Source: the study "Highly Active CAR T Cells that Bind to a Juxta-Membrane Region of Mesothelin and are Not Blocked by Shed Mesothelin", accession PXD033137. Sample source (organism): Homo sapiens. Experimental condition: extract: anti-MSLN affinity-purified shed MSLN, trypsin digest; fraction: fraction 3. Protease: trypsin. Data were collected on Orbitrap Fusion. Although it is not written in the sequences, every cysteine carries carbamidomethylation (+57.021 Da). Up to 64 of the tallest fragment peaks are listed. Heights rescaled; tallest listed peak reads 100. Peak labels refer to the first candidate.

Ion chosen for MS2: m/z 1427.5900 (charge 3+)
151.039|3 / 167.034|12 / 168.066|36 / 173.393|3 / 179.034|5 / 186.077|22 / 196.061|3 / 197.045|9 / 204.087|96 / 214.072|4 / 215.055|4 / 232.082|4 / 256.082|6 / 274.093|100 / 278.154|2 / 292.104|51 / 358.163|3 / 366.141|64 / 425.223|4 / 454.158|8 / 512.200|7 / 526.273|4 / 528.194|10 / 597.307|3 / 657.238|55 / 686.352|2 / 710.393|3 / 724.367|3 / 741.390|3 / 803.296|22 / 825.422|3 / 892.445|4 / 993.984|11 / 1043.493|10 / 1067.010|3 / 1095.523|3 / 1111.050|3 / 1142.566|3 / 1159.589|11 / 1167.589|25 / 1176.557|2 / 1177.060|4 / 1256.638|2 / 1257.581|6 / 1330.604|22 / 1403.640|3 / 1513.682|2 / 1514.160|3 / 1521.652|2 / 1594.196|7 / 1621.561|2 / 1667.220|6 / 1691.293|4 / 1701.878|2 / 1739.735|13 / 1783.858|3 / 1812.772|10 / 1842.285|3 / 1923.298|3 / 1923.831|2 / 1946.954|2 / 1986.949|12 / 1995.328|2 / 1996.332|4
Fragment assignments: 278.154 (y2 +MK), 425.223 (y3 +F), 526.273 (y4 +T), 597.307 (y5 +A), 710.393 (y6 +L), 825.422 (y7 +D), 1043.493 (y9 +SM), 1142.566 (y10 +V), 741.390 (b7), 724.367 (b7-NH3), 168.066 (ox HexNAc-2H2O), 186.077 (ox HexNAc-H2O), 204.087 (ox HexNAc), 366.141 (ox HexHexNAc), 512.200 (ox HexHexNAcFuc), 528.194 (ox Hex2HexNAc), 892.445 (Y0^2), 993.984 (Y1^2), 1067.010 (Y1+Fuc^2), 1095.523 (Y2^2), 1176.557 (Y3^2), 1257.581 (Y4^2), 1986.949 (Y1), 1177.060 (Y3^2 M+1)
Sequences that fit: {"ALSQQNVSMDLATFMK carrying about 2497 Da of N-glycan of unsettled composition": "highly likely"}
Measured neutral mass: 4279.748 Da